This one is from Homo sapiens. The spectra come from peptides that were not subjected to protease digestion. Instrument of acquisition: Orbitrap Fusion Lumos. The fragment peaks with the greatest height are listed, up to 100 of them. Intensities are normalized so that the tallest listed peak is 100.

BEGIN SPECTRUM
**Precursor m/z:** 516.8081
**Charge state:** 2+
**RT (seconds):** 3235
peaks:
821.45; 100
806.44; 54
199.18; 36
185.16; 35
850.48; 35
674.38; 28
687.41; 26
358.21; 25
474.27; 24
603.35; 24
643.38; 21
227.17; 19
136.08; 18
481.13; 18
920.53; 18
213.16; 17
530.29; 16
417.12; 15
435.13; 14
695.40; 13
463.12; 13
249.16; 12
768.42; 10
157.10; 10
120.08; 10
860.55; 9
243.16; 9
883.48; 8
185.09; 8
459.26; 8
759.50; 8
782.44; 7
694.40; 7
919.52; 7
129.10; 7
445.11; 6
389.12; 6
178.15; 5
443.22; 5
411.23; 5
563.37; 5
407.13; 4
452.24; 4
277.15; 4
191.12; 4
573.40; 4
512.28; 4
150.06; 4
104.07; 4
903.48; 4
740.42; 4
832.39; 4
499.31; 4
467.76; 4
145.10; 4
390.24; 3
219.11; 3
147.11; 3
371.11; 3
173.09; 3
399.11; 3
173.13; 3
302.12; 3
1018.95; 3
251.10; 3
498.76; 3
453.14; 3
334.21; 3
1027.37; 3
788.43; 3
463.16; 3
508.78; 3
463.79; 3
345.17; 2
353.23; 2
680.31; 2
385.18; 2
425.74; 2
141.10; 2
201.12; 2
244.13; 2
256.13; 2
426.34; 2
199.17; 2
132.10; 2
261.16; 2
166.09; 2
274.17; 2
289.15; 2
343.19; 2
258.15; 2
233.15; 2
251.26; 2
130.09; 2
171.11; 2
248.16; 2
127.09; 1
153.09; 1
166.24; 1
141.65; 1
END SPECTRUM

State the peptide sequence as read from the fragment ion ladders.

The neutral mass calculated from the precursor m/z 516.8081 and charge 2+ is 1031.602 Da.

The y series is read from the C-terminus and starts from water plus a proton (19.018):
y1 147.11: +128.09 = K
y2 261.16: +114.05 = N
y3 358.21: +97.05 = P
y4 459.26: +101.05 = T
y5 530.29: +71.03 = A
y6 643.38: +113.09 = L/I
y7 806.44: +163.06 = Y
y8 919.52: +113.08 = L/I
Step from the final y ion to the whole peptide (MH+): 113.09 = L/I

Reading the b ions from the N-terminus, with a proton (1.007) as the start:
b2 227.17: +226.16 = maybe L/I + L/I
b3 390.24: +163.07 = Y

Record: peptide ILYIATPNK, matched; mass 1031.602 Da, calculated. The steps do not tell L from I, so the letters chosen there are not shown by the ladders.

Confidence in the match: 0.99
Ion assignments: y1-H2O (129.10); y1-NH3 (130.09); imm(Y) (136.08); y1 (147.11); a2 (199.18); b2 (227.17); y2-NH3 (244.13); y2 (261.16); y3 (358.21); b3 (390.24); y4 (459.26); y5-H2O (512.28); y5 (530.29); y6 (643.38); y7-H2O (788.43); y7 (806.44); y8 (919.52)